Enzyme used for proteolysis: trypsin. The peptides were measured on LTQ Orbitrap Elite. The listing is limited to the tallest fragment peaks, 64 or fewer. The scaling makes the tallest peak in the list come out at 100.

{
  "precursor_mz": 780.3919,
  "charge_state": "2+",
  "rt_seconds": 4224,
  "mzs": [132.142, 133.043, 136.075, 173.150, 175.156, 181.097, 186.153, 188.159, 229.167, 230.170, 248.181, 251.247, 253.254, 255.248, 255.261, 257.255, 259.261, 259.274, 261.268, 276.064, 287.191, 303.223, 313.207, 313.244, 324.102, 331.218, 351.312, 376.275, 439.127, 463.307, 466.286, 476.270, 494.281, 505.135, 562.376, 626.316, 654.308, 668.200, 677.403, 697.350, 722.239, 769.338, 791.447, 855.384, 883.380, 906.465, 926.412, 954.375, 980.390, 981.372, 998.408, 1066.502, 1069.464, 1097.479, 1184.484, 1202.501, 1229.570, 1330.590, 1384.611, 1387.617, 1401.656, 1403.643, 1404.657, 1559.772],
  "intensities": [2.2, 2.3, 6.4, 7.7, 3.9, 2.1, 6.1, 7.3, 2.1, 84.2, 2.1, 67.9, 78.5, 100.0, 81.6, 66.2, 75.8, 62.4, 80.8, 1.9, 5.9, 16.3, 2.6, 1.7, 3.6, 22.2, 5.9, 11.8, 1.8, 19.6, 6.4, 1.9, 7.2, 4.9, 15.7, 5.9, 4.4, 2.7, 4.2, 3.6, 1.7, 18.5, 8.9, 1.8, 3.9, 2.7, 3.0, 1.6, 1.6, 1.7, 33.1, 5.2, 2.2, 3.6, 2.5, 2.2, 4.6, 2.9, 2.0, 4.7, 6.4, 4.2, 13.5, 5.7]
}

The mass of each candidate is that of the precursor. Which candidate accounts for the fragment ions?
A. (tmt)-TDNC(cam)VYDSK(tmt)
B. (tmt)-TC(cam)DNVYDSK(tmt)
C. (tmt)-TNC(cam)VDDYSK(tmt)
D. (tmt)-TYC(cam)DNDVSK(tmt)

Answer: D

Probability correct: 99%
Assignments: 376.275 [y1]; 463.307 [y2]; 562.376 [y3]; 677.403 [y4]; 791.447 [y5]; 906.465 [y6]; 1066.502 [y7]; 1229.570 [y8]; 331.218 [b1]; 494.281 [b2]; 654.308 [b3]; 769.338 [b4]; 883.380 [b5]; 998.408 [b6]; 1097.479 [b7]; 476.270 [b2-H2O]; 980.390 [b6-H2O]; 981.372 [b6-NH3]; 303.223 [a1]; 466.286 [a2]; 626.316 [a3]; 855.384 [a5]; 1559.772 [p]; 133.043 [imm C(cam)]; 136.075 [imm Y]; 230.170 [tag ion]